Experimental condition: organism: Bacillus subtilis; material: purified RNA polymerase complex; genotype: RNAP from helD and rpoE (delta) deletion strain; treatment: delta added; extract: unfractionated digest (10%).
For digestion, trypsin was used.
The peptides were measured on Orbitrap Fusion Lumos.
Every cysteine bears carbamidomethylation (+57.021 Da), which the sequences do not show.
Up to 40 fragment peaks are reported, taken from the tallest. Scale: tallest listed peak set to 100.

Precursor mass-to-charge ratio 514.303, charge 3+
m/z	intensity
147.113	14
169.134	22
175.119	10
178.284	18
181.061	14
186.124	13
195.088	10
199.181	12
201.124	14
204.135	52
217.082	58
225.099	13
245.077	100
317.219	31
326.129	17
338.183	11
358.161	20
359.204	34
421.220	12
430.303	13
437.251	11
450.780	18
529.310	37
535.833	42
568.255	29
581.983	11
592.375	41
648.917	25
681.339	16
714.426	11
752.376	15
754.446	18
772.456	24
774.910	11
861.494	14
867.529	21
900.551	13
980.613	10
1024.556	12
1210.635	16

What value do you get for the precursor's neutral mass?
Taking the proton mass 1.00728 off the m/z and then multiplying by 3 gives 1539.887 Da.

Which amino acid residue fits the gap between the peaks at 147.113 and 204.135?
That is a gap of 57.022, so it matches glycine (G) (residue mass 57.021).

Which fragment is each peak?
147.113 = y1 +K, 204.135 = y2 +G, 317.219 = y3 +I, 430.303 = y4 +I, 772.456 = y7 +ENV, 900.551 = y8 +K, 450.780 = y8++, 535.833 = y10++ +GL, 592.375 = y11++ +L, 648.917 = y12++ +L, 245.077 = b2 +DE, 358.161 = b3 +L, 186.124 = y2-H2O, 754.446 = y7-H2O, 217.082 = a2

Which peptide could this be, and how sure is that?
DELLGLKENVIIGK (confidence 0.99)

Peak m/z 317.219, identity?
The ion at m/z 317.219 is y3, corresponding to the last 3 residues (IGK), charge 1+.

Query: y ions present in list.
y1, y2, y3, y4, y7, y8, y10, y11 and y12.

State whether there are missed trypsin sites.
1 (after K7).

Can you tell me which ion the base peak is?
mz=245.077; ion=b2; description=the first 2 residues (DE), charge 1+